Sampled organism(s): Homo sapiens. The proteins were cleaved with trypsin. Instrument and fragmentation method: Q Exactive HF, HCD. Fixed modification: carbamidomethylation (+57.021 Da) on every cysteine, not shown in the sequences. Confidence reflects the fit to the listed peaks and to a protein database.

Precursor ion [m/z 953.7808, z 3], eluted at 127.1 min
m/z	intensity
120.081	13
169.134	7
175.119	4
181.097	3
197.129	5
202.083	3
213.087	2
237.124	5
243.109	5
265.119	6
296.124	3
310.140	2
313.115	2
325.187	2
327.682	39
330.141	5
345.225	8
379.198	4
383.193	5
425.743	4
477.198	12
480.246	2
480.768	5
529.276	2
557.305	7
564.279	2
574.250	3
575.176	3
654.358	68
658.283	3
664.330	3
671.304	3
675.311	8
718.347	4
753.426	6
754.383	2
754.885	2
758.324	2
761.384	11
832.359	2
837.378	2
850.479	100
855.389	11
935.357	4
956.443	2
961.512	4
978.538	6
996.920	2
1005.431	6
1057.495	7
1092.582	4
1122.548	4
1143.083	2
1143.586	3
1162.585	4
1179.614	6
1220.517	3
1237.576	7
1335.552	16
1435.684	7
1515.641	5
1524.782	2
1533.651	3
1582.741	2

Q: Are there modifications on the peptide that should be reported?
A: Yes, it carries phosphorylation on T4.

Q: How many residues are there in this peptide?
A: 26 residues.

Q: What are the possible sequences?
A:
  TYET[+79.9663]PPPSPGLDPTFSNQPVPPDAVR (prob. 95%)

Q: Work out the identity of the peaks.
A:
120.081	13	F immonium
169.134	7	int PV-CO
175.119	4	y1
181.097	3	unassigned
197.129	5	int PV
202.083	3	int SN
213.087	2	int DP
237.124	5	a2
243.109	5	int NQ
265.119	6	b2
296.124	3	unassigned
310.140	2	int PPD
313.115	2	unassigned
325.187	2	int QPV
327.682	39	y6²⁺
330.141	5	int SNQ
345.225	8	y3
379.198	4	int PPPS
383.193	5	int PGLD
425.743	4	y8²⁺
477.198	12	b4-H3PO4
480.246	2	int PGLDP
480.768	5	y9-H2O²⁺
529.276	2	unassigned
557.305	7	y5
564.279	2	unassigned
574.250	3	b5-H3PO4
575.176	3	b4
654.358	68	y6
658.283	3	unassigned
664.330	3	unassigned
671.304	3	b6-H3PO4
675.311	8	int PTFSNQ
718.347	4	unassigned
753.426	6	y7
754.383	2	y14-NH3²⁺
754.885	2	y14-NH3²⁺ isotope
758.324	2	unassigned
761.384	11	unassigned
832.359	2	unassigned
837.378	2	unassigned
850.479	100	y8
855.389	11	b8-H3PO4
935.357	4	b8-H2O
956.443	2	unassigned
961.512	4	y9-NH3
978.538	6	y9
996.920	2	unassigned
1005.431	6	unassigned
1057.495	7	unassigned
1092.582	4	y10
1122.548	4	b11-H3PO4
1143.083	2	y22²⁺
1143.586	3	y22²⁺ isotope
1162.585	4	y11-NH3
1179.614	6	y11
1220.517	3	b11
1237.576	7	b12-H3PO4
1335.552	16	b12
1435.684	7	b14-H3PO4
1515.641	5	b14-H2O
1524.782	2	y14
1533.651	3	b14
1582.741	2	b15-H3PO4

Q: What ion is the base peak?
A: The peak at m/z 850.479 is y8: the last 8 residues (PVPPDAVR), charge 1+.